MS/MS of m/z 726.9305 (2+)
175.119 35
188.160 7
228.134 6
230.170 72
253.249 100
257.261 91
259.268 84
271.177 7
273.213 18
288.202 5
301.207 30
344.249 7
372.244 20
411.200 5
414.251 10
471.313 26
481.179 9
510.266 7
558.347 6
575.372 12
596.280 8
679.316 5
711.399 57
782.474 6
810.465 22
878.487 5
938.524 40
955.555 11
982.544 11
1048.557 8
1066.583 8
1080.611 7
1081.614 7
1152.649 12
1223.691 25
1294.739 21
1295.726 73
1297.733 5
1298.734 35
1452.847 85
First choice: [TMT6plex]-AAVSH[Oxidation]VQQVLR
Assignment confidence: fairly high
Chemical formula: C60[13C]4H110N19[15N]O18
Matched intensity: 48%
Backbone bonds with an ion: 10 of 10
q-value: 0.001
Precursor neutral mass: 1451.846 Da
Order taken from the database: none
What each peak is:
mz,ion
1452.85,precursor
230.17,intact tag
711.40,b5
938.52,b7
175.12,y1
301.21,b1
471.31,b3
810.47,b6
372.24,b2
273.21,a1
1152.65,y10
982.54,y8
1066.58,b8
1081.61,y9
271.18,y2-NH3
344.25,a2
782.47,a6
558.35,b4
411.20,int(AVSH[Oxidation])
288.20,y2
878.49,y7-NH3

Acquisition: Species of origin: Lathyrus oleraceus subsp. oleraceus. The sample: material: seed protein isolate. The digestion used trypsin. Instrument of acquisition: Q Exactive.